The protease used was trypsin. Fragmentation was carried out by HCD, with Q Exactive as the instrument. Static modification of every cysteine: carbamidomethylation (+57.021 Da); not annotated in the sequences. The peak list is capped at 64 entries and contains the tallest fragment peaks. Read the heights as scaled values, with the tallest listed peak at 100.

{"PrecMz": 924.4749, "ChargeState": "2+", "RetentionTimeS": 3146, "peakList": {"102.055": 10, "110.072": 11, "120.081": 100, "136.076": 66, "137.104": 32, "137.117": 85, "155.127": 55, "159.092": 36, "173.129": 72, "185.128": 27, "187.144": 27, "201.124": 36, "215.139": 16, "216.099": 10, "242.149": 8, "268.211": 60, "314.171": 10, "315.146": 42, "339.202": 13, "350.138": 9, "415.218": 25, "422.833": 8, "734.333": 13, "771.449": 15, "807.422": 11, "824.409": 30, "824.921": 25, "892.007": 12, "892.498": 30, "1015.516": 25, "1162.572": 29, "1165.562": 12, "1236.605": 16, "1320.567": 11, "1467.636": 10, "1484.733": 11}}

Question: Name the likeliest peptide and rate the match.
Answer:
- SIYGEK[Label:13C(6)15N(2)]FEDENFILK[Label:13C(6)15N(2)] (99%)

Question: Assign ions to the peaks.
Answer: y1+ (155.127), y2+ (268.211), y6+ (771.449), y8+ (1015.516), y9+ (1162.572), y12+ (1484.733), y13++ (824.409), b2+ (201.124), b11+ (1320.567), b12+ (1467.636), b12++ (734.333), y1-H2O+ (137.117), a2+ (173.129), imm(E) (102.055), imm(F) (120.081), imm(Y) (136.076)

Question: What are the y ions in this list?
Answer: y1, y2, y6, y8, y9, y12 and y13.